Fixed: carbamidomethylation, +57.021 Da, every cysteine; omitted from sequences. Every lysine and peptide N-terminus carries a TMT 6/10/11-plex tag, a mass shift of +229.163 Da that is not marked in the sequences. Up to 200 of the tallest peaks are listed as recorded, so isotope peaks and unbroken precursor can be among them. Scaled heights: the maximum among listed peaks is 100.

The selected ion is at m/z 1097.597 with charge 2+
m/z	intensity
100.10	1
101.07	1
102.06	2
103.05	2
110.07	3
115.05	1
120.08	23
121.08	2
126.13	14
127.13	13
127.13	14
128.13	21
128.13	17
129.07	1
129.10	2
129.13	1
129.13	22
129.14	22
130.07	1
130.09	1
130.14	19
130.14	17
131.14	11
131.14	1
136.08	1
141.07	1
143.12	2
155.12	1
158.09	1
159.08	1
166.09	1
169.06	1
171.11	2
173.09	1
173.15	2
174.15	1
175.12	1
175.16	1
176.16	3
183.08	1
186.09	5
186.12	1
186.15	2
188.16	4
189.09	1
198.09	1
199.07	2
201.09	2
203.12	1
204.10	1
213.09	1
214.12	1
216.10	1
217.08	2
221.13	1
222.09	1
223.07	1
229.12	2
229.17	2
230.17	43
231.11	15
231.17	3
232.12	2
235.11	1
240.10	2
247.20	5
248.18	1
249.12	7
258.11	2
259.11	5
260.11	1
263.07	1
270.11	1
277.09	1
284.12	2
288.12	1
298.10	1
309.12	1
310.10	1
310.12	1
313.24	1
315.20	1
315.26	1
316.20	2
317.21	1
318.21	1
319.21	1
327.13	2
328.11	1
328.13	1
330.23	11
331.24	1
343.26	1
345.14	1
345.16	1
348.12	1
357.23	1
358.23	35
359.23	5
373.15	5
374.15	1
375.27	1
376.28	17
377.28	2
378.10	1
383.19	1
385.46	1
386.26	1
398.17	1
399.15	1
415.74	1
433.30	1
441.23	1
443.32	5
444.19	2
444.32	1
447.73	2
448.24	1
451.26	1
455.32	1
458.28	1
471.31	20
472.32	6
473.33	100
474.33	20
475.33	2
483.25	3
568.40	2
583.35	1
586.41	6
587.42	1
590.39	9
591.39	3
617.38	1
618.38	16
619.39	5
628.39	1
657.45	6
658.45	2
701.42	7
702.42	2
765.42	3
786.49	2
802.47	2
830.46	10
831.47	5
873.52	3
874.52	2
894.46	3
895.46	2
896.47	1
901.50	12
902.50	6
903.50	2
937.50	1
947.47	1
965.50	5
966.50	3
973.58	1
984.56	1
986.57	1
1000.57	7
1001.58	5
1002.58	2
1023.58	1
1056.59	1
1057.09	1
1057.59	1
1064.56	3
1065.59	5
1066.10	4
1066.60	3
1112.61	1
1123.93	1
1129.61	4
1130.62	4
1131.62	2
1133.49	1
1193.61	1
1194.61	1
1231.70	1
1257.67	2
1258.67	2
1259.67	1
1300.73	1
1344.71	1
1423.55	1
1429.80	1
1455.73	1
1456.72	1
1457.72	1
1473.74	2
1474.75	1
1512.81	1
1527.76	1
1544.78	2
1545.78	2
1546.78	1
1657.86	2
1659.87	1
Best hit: QLFM(ox)EAVEQSEALPK (almost certain, 99%)
Molecular formula: C92[13C]8H162N20[15N]2O30S | Calculated mass: 2193.1757 Da | Intensity explained: 84% | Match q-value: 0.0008 | Protein: Transport and Golgi organization 2 homolog (Tango2, P54797) | Residues: 172-186 | Organism: Mus musculus | Measured neutral mass: 2193.179 Da | Order not fixed by the main ion series: none
Peaks accounted for:
mz,ion
101.07,Q immonium
102.06,E immonium
120.08,F immonium
121.08,F immonium 13C
126.13,reporter ion
127.13,reporter ion
127.13,reporter ion
128.13,reporter ion
128.13,reporter ion
129.13,reporter ion
129.13,reporter ion
129.14,reporter ion
130.14,reporter ion
130.14,reporter ion
131.14,reporter ion
131.14,reporter ion
143.12,AV-28 internal
171.11,AV internal
173.09,EA-28 internal
183.08,EA-18 internal
189.09,SE-28 internal
198.09,QS-18 internal
199.07,SE-18 internal
201.09,EA internal
216.10,QS internal
217.08,SE internal
229.12,VE internal
230.17,intact tag
231.17,intact tag 13C
240.10,EQ-18 internal
258.11,EQ internal
270.11,SEA-18 internal
277.09,M(ox)E internal
288.12,SEA internal
327.13,EQS-18 internal
328.13,EQS-18 internal 13C
330.23,a1
331.24,a1 13C
345.14,EQS internal
348.12,M(ox)EA internal
358.23,b1
359.23,b1 13C
376.28,y1
377.28,y1 13C
443.32,a2
444.32,a2 13C
455.32,y2-18
471.31,b2
472.32,b2 13C
473.33,y2
474.33,y2 13C
475.33,y2 13C2
568.40,y3-18
586.41,y3
587.42,y3 13C
590.39,a3
591.39,a3 13C
618.38,b3
619.39,b3 13C
657.45,y4
658.45,y4 13C
701.42,b4-64
702.42,b4-64 13C
765.42,b4
786.49,y5
830.46,b5-64
831.47,b5-64 13C
873.52,y6
874.52,y6 13C
894.46,b5
895.46,b5 13C
896.47,b5 13C2
901.50,b6-64
902.50,b6-64 13C
903.50,b6-64 13C2
937.50,a6
965.50,b6
966.50,b6 13C
984.56,y7-17
1000.57,b7-64
1001.58,b7-64 13C
1002.58,b7-64 13C2
1064.56,b7
1065.59,p-64^2
1066.10,p-64^2 13C
1066.60,p-64^2 13C2
1112.61,y8-18
1129.61,b8-64
1130.62,y8
1131.62,y8 13C
1193.61,b8
1194.61,b8 13C
1257.67,b9-64
1258.67,b9-64 13C
1259.67,b9-64 13C2
1300.73,y10
1344.71,b10-64
1473.74,b11-64
1474.75,b11-64 13C
1512.81,y12-64
1544.78,b12-64
1545.78,b12-64 13C
1546.78,b12-64 13C2
1657.86,b13-64
1659.87,y13-64

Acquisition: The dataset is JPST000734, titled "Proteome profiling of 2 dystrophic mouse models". The sample was prepared from Mus musculus. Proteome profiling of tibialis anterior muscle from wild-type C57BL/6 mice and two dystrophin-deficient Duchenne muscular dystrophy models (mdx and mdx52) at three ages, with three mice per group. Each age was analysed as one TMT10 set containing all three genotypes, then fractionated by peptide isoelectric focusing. The sample: strain: C57BL/6 background; material: tibialis anterior muscle; health: mixed: healthy and Duchenne muscular dystrophy models; multiplexed genotypes: wild type, mdx, mdx52 (3 mice each); fraction: IEF fraction 36. Cleavage enzyme: trypsin. Instrument and fragmentation method: Q Exactive, HCD.